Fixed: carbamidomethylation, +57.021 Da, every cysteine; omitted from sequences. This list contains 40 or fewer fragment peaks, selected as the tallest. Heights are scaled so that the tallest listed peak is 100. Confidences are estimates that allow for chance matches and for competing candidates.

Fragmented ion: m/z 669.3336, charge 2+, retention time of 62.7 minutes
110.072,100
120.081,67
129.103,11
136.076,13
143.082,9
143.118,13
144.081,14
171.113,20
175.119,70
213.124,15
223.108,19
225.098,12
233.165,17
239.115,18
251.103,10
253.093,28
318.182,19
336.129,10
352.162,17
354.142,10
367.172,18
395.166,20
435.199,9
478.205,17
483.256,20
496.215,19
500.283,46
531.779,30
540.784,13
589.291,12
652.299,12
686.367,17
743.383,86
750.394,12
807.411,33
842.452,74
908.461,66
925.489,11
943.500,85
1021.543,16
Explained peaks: {"175.119": "y1", "500.283": "y4", "686.367": "y5", "743.383": "y6", "842.452": "y7", "943.500": "y8", "540.784": "y9²⁺", "143.082": "b1", "395.166": "b3", "496.215": "b4", "652.299": "b6", "483.256": "y4-NH3", "925.489": "y8-H2O", "531.779": "y9-H2O²⁺", "589.291": "y10-H2O²⁺", "478.205": "b4-H2O", "367.172": "a3", "225.098": "int(DH-CO)", "239.115": "int(HT)", "253.093": "int(DH)", "336.129": "int(DHT-H2O)", "354.142": "int(DHT)", "110.072": "imm. H"}
Leading candidate: [Carbamyl]-VDHTVGWPLDR (99%)
Modified residues: carbamylation on the N-terminus | Elemental formula: C59H88N18O18 | Error: +0.2 ppm | Matched intensity: 67% | Bonds covered: 8 of 10 | Protein match: Electron transfer flavoprotein-ubiquinone oxidoreductase, mitochondrial (ETFDH, Q16134) | Measured neutral mass: 1336.653 Da | Residues the ladder does not order: P8-D10

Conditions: Sample origin: Homo sapiens. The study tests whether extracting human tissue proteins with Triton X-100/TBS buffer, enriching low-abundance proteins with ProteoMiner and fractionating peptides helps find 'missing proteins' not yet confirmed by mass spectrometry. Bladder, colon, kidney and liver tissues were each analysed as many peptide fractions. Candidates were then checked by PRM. Experimental condition: material: liver tissue; method: LC-MS/MS, Q Exactive HF. Digestion enzyme: trypsin. Fragmentation used: HCD.